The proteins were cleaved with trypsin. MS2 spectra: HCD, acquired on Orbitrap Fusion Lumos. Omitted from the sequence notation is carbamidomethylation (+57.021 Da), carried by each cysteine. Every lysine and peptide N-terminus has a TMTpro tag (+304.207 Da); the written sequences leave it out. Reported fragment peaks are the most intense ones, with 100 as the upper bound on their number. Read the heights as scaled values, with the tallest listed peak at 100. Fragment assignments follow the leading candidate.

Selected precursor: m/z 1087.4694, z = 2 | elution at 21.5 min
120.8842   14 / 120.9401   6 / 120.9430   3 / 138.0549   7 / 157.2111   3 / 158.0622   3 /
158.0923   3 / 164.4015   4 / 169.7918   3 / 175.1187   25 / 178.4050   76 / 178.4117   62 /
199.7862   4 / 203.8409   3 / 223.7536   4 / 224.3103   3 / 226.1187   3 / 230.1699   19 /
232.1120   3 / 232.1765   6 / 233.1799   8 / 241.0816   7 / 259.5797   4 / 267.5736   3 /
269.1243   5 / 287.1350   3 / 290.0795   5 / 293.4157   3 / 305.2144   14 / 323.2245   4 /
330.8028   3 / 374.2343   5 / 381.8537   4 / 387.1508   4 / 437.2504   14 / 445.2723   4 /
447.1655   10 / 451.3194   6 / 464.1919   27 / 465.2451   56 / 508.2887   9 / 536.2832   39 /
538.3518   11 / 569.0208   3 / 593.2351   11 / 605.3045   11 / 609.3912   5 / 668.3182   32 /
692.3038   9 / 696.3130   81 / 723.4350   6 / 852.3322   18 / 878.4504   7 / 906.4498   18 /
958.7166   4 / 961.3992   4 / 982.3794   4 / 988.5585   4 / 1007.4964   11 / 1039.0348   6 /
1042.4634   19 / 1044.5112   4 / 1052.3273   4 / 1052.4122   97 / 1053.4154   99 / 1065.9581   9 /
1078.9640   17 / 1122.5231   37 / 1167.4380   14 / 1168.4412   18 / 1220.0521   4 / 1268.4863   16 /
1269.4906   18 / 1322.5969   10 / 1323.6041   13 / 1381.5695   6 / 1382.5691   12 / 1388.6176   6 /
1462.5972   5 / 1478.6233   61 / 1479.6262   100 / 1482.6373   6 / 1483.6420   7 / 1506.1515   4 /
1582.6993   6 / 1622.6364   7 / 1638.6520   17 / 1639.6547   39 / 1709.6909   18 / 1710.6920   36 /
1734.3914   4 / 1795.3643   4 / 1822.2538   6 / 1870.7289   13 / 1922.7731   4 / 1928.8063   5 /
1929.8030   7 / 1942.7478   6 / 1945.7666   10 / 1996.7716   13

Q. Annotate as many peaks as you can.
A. {"175.1187": "y1", "464.1919": "y3", "593.2351": "y4", "692.3038": "y5", "852.3322": "y6", "1052.4122": "y8", "1167.4380": "y9", "1268.4863": "y10", "1381.5695": "y11", "1478.6233": "y12", "1638.6520": "y13", "1709.6909": "y14", "465.2451": "b1", "536.2832": "b2", "696.3130": "b3", "906.4498": "b5", "1007.4964": "b6", "1122.5231": "b7", "1322.5969": "b9", "1482.6373": "b10", "158.0923": "y1-NH3", "287.1350": "y2-NH3", "447.1655": "y3-NH3", "437.2504": "a1", "508.2887": "a2", "668.3182": "a3", "878.4504": "a5", "1078.9640": "precursor-NH3++", "290.0795": "EC internal", "305.2144": "whole tag", "1053.4154": "y8 13C", "1168.4412": "y9 13C", "1269.4906": "y10 13C", "1323.6041": "b9 13C", "1479.6262": "y12 13C", "1483.6420": "b10 13C", "1710.6920": "y14 13C"}

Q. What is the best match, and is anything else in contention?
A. CACPLTDAECVECER (0.99)

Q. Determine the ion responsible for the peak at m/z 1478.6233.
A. The peak at m/z 1478.6233 is the ion y12, which here means the last 12 residues (PLTDAECVECER), charge 1+.

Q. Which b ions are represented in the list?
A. b1, b2, b3, b5, b6, b7, b9 and b10.

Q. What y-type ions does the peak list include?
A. y1, y3, y4, y5, y6, y8, y9, y10, y11, y12, y13 and y14.

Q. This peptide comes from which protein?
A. Zinc finger protein 330 (ZNF330, Q9Y3S2), residues 120 to 134.